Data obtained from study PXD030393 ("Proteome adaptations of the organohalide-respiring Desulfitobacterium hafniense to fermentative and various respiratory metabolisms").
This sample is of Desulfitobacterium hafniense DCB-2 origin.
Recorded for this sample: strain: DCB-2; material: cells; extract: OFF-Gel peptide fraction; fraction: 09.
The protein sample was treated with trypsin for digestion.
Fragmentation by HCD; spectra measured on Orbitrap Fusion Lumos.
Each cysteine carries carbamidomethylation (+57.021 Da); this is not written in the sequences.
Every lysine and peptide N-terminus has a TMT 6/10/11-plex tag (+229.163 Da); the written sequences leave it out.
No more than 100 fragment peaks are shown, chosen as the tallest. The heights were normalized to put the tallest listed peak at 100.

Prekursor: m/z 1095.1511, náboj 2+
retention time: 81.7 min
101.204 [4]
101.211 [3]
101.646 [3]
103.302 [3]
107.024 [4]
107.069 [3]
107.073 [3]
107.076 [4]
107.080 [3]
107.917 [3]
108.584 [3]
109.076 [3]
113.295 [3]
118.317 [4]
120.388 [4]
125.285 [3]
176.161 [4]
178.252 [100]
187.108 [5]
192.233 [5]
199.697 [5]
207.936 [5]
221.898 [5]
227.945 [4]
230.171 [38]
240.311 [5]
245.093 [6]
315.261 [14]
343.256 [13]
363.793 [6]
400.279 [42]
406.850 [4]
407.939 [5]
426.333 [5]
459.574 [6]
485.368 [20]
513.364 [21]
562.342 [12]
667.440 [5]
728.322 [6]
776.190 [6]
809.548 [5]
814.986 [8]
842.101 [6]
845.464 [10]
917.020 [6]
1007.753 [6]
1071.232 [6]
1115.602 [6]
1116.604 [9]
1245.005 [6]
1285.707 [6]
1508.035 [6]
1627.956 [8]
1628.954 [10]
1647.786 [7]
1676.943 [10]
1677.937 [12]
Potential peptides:
#1 IGLPGAVLTHRPADGEK: 90%
Formula: C92[13C]8H167N25[15N]2O27
Mass error: +6.5 ppm
Intensity explained: 41%
Backbone bonds with an ion: 6 of 16
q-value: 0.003
From protein: Acetate kinase (ackA, B8FRT2)
Protein positions: 34-50
Species: Desulfitobacterium hafniense
Precursor neutral mass: 2188.288 Da
Residues the ladder does not order: P4-G5, A6-R11, P12-D14, G15-K17
Identified fragments: 230.171 is tag ion, 315.261 is a1, 343.256 is b1, 400.279 is b2, 485.368 is a3, 513.364 is b3, 562.342 is y3, 667.440 is b5, 845.464 is y6, 1627.956 is b14, 1628.954 is b14+i, 1676.943 is y14, 1677.937 is y14+i